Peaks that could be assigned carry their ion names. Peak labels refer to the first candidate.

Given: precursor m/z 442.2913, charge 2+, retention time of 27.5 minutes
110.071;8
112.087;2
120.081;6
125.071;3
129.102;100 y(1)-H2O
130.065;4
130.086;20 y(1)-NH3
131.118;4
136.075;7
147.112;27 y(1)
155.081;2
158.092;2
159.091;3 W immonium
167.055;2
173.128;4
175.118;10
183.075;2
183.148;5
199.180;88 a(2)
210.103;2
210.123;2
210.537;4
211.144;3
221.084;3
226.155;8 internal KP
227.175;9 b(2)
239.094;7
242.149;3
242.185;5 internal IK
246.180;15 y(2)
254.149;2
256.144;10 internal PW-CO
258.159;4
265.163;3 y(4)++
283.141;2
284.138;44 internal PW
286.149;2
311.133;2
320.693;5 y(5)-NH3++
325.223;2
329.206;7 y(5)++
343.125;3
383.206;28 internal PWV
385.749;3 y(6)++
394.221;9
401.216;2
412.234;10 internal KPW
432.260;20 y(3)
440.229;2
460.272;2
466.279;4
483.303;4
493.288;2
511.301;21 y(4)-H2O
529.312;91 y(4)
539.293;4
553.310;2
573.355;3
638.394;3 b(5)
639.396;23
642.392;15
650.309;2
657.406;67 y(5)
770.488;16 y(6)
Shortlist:
- LIKPWVK (99%)
Molecular formula: C45H74N10O8
Calculated monoisotopic mass: 882.5691 Da
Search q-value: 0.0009

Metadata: Proteolysis was carried out with trypsin. Spectra from Q Exactive HF.